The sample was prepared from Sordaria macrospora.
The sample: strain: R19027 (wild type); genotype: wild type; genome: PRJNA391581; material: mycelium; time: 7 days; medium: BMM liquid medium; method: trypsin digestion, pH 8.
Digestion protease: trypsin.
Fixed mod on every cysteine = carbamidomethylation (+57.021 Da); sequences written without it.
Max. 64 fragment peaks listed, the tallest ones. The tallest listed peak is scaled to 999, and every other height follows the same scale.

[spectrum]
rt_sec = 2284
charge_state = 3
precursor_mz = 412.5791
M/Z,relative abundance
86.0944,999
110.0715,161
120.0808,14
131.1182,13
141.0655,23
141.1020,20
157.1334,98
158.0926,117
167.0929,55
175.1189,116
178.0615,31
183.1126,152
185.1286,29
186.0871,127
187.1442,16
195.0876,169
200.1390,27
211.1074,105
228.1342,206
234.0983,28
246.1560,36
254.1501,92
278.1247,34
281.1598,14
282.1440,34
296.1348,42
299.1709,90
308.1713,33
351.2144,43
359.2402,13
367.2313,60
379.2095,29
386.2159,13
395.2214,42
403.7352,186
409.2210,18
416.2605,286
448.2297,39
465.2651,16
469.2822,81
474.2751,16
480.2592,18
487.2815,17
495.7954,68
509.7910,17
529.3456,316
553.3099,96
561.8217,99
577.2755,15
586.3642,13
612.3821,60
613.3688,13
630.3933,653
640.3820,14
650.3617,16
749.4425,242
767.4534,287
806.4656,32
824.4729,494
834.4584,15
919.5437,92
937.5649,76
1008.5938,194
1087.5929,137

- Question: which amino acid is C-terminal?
  It is arginine (R).

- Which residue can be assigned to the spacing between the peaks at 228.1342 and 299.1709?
  Measured gap 71.0367 versus residue mass 71.0371: a match to alanine (A).

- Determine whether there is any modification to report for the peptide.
  No reportable modification.

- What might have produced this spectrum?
  1. LNALGHTLGLAR (0.99)

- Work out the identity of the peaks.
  [(86.0944, "immonium L/I"), (110.0715, "immonium H"), (157.1334, "internal-AL-CO"), (158.0926, "y1-NH3"), (167.0929, "internal-GH-CO"), (175.1189, "y1"), (185.1286, "internal-AL"), (186.0871, "internal-NA"), (195.0876, "internal-GH"), (200.1390, "a2"), (211.1074, "b2-NH3"), (228.1342, "b2"), (246.1560, "y2"), (278.1247, "internal-GHT-H2O"), (281.1598, "b3-H2O"), (282.1440, "b3-NH3"), (296.1348, "internal-GHT"), (299.1709, "b3"), (308.1713, "internal-LGH"), (359.2402, "y3"), (379.2095, "internal-ALGH"), (403.7352, "y8-H2O^2"), (409.2210, "internal-LGHT"), (416.2605, "y4"), (487.2815, "b10-NH3^2"), (495.7954, "b10^2"), (529.3456, "y5"), (553.3099, "y11-NH3^2"), (561.8217, "y11^2"), (612.3821, "y6-H2O"), (613.3688, "y6-NH3"), (630.3933, "y6"), (749.4425, "y7-H2O"), (767.4534, "y7"), (806.4656, "y8-H2O"), (824.4729, "y8"), (919.5437, "y9-H2O"), (937.5649, "y9"), (1008.5938, "y10")]

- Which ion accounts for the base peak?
  The peak at m/z 86.0944 belongs to immonium L/I, i.e. the immonium ion of leucine or isoleucine.

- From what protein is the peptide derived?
  37S ribosomal protein rsm22 (SMACR_09106, A0A8S8ZEF1), residues 380 to 391.

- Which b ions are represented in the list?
  b2, b3 and b10.